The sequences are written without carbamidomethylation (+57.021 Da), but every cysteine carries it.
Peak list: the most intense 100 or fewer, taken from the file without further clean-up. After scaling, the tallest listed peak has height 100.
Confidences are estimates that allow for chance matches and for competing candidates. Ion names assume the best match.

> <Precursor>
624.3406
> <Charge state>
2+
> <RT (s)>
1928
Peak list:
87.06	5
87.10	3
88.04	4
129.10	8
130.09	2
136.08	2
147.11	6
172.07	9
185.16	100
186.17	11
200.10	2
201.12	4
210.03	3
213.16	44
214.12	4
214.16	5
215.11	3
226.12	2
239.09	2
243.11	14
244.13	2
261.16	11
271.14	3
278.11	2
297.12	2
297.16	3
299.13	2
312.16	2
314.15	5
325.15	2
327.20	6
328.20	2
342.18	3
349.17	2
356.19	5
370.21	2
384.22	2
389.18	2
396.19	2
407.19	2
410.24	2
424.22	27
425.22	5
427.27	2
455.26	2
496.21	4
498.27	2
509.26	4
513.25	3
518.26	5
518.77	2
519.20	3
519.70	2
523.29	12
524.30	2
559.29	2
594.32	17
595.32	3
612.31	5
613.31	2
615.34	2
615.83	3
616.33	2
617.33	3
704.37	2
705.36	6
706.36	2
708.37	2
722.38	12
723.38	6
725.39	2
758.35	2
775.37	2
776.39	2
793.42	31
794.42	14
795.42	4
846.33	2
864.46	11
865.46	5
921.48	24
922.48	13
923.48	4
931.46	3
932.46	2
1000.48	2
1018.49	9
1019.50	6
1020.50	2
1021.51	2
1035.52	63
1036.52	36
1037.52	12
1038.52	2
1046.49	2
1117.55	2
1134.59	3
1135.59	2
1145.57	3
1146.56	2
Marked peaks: y1 147.11, y2 261.16, y3 424.22, y4 523.29, y5 594.32, y6 722.38, y7 793.42, y8 864.46, y9 921.48, y10 1035.52, y10++ 518.26, y11 1134.59, b2 213.16, b3 327.20, b4 384.22, b5 455.26, b8 725.39, y1-H2O 129.10, y1-NH3 130.09, y2-NH3 244.13, y3-NH3 407.19, y6-NH3 705.36, y7-NH3 776.39, y10-NH3 1018.49, y11-NH3 1117.55, b8-NH3 708.37, a2 185.16, a5 427.27, prec-H2O++ 615.34, prec-NH3++ 615.83, internal NG 172.07, internal AQ 200.10, internal VN 214.12, internal NGA 243.11, internal VNG 271.14, internal YN 278.11, internal NGAA 314.15, internal VNGA 342.18, internal AQAV 370.21, imm. N 87.06, imm. Y 136.08, a2 M+1 186.17, b2 M+1 214.16, b3 M+1 328.20, y3 M+1 425.22, y10++ M+1 518.77, y5 M+1 595.32, y6-NH3 M+1 706.36, y6 M+1 723.38, y7 M+1 794.42, y7 M+2 795.42, y8 M+1 865.46, y9 M+1 922.48, y9 M+2 923.48, y10-NH3 M+1 1019.50, y10-NH3 M+2 1020.50, y10-NH3 M+3 1021.51, y10 M+1 1036.52, y10 M+2 1037.52, y10 M+3 1038.52, y11 M+1 1135.59
Candidate: LVNGAAQAVYNK
Conf.: 0.99
Molecular formula: C55H90N16O17 | Monoisotopic mass: 1246.6670 Da | Error: -0.3 ppm | Cleavages seen: 11 of 11 | Protein: C-phycocyanin alpha subunit (cpcA, Q54715) | Taxon: Synechocystis sp. | Precursor neutral mass: 1246.667 Da

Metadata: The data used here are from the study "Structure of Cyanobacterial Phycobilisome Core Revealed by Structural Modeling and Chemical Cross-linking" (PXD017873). The sample is from Synechocystis sp. PCC 6803 substr. GT-S. Experimental condition: treatment: BS3 chemical cross-linking. Protease: trypsin. The experiment used Q Exactive HF as its mass spectrometer.